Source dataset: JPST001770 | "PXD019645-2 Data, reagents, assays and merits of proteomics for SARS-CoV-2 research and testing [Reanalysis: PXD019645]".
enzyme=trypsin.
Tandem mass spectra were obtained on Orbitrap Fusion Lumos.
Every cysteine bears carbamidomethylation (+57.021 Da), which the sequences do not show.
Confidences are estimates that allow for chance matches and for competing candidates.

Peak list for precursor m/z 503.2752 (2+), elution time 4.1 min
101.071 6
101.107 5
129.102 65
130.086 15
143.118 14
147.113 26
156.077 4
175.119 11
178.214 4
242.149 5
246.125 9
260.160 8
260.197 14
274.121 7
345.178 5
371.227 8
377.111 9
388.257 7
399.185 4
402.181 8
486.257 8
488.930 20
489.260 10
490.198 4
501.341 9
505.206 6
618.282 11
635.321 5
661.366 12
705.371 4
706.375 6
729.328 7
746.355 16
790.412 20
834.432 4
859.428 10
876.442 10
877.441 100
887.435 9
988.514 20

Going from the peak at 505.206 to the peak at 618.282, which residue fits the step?
Gap: 113.076 | Match: leucine or isoleucine (L/I) | Residue mass: 113.084

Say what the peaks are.
y1 at 147.113; y2 at 260.197; y3 at 388.257; y4 at 501.341; y5 at 661.366; y6 at 790.412; y7 at 877.441; b3 at 345.178; b4 at 505.206; b5 at 618.282; b6 at 746.355; b7 at 859.428; y1-H2O at 129.102; y1-NH3 at 130.086; y3-NH3 at 371.227; b6-NH3 at 729.328; a1 at 101.107; internal-LQ at 242.149; internal-CL-CO at 246.125; internal-CL at 274.121; internal-SEC at 377.111; internal-CLQ at 402.181; internal-SECL at 490.198; imm. Q at 101.071

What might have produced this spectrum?
KSECLQLK, very high, 99%

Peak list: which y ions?
y1, y2, y3, y4, y5, y6 and y7.